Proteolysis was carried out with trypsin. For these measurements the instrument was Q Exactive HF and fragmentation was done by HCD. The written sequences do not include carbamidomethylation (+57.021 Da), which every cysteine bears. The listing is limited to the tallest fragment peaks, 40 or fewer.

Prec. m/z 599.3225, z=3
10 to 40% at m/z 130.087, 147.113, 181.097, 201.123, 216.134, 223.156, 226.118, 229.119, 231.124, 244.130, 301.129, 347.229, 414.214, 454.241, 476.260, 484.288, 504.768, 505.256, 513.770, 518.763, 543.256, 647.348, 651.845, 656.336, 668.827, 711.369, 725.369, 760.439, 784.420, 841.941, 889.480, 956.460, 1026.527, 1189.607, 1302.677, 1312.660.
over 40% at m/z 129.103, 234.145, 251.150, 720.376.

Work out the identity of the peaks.
mz,ion
147.113,y1 +K
234.145,y2 +S
347.229,y3 +L
484.288,y4 +H
647.348,y5 +Y
760.439,y6 +L
889.480,y7 +E
1026.527,y8 +H
513.770,y8^2
1189.607,y9 +Y
1302.677,y10 +L
651.845,y10^2
720.376,y11^2 +H
784.420,y12^2 +K
841.941,y13^2 +D
229.119,b2 +ID
454.241,b7^2
518.763,b8^2 +E
1312.660,b10 +LY
725.369,b11^2 +H
129.103,y1-H2O
130.087,y1-NH3
216.134,y2-H2O
504.768,y8-H2O^2
505.256,y8-NH3^2
711.369,y11-H2O^2
476.260,b4-H2O
201.123,a2
223.156,int HL-CO
244.130,int DK
251.150,int HL
301.129,int YH
414.214,int HLY
543.256,int LYHE

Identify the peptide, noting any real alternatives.
IDKHLYHELYHLSK (very strong)

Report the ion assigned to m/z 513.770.
m/z 513.770 is assigned as y8^2, that is, the last 8 residues (HELYHLSK), charge 2+.

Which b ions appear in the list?
b2, b7, b8, b10 and b11.

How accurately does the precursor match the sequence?
That is an error of +2.2 ppm, since the calculated m/z is 599.3212.